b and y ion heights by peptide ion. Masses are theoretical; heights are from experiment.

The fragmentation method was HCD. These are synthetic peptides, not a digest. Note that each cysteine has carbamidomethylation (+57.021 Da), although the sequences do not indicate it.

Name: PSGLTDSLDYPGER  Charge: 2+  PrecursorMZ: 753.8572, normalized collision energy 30
1409.654;40% y13+
1322.622;39% y12+
1265.601;9% y11+
1152.517;95% y10+
1051.469;60% y9+
1049.479;7% b10+
936.442;60% y8+
886.415;22% b9+
849.410;24% y7+
771.388;5% b8+
736.326;49% y6+
705.331;3% y13++
658.304;5% b7+
633.304;1% y11++
621.299;100% y5+
576.762;2% y10++
571.272;24% b6+
458.236;74% y4+
456.245;13% b5+
361.183;8% y3+
355.198;38% b4+
304.162;3% y2+
242.114;64% b3+
185.092;34% b2+
175.119;19% y1+

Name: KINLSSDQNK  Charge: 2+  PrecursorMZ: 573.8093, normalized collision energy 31
1018.516;43% y9+
1000.506;7% b9+
905.432;100% y8+
886.463;12% b8+
791.389;24% y7+
758.404;23% b7+
678.305;39% y6+
591.273;19% y5+
504.241;4% y4+
469.313;7% b4+
389.214;11% y3+
356.229;5% b3+
261.156;13% y2+
242.186;6% b2+
147.113;18% y1+

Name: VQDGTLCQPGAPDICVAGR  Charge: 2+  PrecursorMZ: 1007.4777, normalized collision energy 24
1513.725;10% y14+
1400.641;16% y13+
1240.610;18% y12+
1127.515;11% b11+
1112.552;100% y11+
1015.499;5% y10+
957.943;7% y18++
902.404;23% b8+
893.914;6% y17++
887.440;44% y8+
774.345;8% b7+
675.361;4% y6+
614.314;9% b6+
562.277;7% y5+
303.178;8% y3+
232.140;8% y2+
175.119;5% y1+

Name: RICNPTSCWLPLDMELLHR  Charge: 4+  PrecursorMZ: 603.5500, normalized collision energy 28
1236.677;7% y10+
1175.508;5% b9+
1123.593;56% y9+
1026.540;5% y8+
989.429;8% b8+
913.456;20% y7+
835.413;37% y13++
829.398;6% b7+
798.429;12% y6+
742.366;13% b6+
711.882;18% y11++
667.389;8% y5+
623.311;6% y15+++
618.842;33% y10++
562.300;100% y9++
557.278;6% y13+++
544.266;78% b4+
538.346;10% y4+
513.774;4% y8++
457.232;4% y7++
430.223;7% b3+
425.262;11% y3+
415.203;5% b7++
399.718;6% y6++
375.202;4% y9+++
371.687;18% b6++
312.178;11% y2+
272.637;4% b4++
175.119;9% y1+